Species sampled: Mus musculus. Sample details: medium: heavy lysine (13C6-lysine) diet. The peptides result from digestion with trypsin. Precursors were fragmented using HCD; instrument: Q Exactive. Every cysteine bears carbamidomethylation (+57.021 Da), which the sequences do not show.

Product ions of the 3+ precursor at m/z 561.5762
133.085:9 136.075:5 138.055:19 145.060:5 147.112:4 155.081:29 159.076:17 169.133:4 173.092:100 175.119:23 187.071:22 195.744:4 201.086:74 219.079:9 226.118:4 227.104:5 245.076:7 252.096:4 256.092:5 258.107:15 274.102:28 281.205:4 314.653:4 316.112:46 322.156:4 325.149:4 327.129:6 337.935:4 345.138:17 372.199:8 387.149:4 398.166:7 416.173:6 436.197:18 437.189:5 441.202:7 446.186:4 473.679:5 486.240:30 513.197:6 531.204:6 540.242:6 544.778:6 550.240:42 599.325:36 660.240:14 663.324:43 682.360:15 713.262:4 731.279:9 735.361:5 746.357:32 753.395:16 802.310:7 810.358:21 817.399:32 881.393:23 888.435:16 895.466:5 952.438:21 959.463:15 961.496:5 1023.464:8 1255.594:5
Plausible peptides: {"AEDASGEAAAM[Oxidation]LNNM[Oxidation]R": "very strong"}
Elemental formula: C64H107N21O28S2
Calculated mass: 1681.7036 Da
Error: +1.9 ppm
Intensity explained: 79%
Bond coverage: 13 of 15
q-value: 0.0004
Protein: Solute carrier family 12 member 5 (Slc12a5, Q91V14)
Organism: Mus musculus
Stretches of unproven order: A1-E2, S5-G6
Assignments:
133.085 9 ?
136.075 5 ?
138.055 19 ?
145.060 5 int(SG)
147.112 4 ?
155.081 29 ?
159.076 17 int(AS)
169.133 4 ?
173.092 100 a2
175.119 23 y1
187.071 22 int(DA)
195.744 4 ?
201.086 74 b2
219.079 9 int(AM[Oxidation])
226.118 4 ?
227.104 5 ?
245.076 7 int(ED)
252.096 4 ?
256.092 5 int(DAS-H2O)
258.107 15 int(GEA)
274.102 28 int(DAS)
281.205 4 ?
314.653 4 ?
316.112 46 b3
322.156 4 y2
325.149 4 ?
327.129 6 ?
337.935 4 ?
345.138 17 int(ASGE)
372.199 8 y3-CH4SO
387.149 4 b4
398.166 7 ?
416.173 6 ?
436.197 18 y3
437.189 5 ?
441.202 7 y7(2+)
446.186 4 ?
473.679 5 ?
486.240 30 y4-CH4SO
513.197 6 b6-H2O
531.204 6 b6
540.242 6 parent-CH4SO(3+)
544.778 6 ?
550.240 42 y4
599.325 36 y5-CH4SO
660.240 14 b7
663.324 43 y5
682.360 15 ?
713.262 4 b8-H2O
731.279 9 b8
735.361 5 ?
746.357 32 y6-CH4SO
753.395 16 ?
802.310 7 b9
810.358 21 y6
817.399 32 y7-CH4SO
881.393 23 y7
888.435 16 y8-CH4SO
895.466 5 ?
952.438 21 y8
959.463 15 ?
961.496 5 ?
1023.464 8 y9
1255.594 5 ?